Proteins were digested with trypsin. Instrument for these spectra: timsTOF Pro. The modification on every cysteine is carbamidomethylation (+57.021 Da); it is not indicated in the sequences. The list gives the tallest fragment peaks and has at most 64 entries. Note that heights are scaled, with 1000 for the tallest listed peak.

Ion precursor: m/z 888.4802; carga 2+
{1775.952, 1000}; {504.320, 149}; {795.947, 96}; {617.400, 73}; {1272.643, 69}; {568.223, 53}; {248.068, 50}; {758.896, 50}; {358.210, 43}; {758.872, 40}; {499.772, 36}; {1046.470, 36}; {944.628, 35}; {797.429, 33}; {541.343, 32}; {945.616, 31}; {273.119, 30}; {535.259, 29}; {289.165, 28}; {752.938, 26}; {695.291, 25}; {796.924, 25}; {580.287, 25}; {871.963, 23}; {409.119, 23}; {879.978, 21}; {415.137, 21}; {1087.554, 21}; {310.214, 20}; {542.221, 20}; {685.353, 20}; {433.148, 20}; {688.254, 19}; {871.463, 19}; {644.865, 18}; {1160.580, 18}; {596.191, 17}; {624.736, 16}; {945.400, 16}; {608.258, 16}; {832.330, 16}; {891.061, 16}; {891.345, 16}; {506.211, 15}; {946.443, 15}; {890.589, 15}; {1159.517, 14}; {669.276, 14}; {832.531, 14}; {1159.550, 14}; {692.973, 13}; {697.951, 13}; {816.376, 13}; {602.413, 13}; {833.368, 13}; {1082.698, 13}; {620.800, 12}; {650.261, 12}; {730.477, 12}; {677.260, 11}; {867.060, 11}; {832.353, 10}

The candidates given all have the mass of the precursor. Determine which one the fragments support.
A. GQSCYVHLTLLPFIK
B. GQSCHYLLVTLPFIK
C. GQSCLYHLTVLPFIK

Answer: A

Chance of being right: 99%
Matched peaks:
504.320 → y4
617.400 → y5
730.477 → y6
944.628 → y8
541.343 → y9++
795.947 → y13++
273.119 → b3
433.148 → b4
695.291 → b6
832.330 → b7
1046.470 → b9
1159.550 → b10
580.287 → b10++
1272.643 → b11
685.353 → b12++
758.896 → b13++
415.137 → b4-H2O
677.260 → b6-H2O
879.978 → precursor-NH3++
1775.952 → precursor
358.210 → internal LPF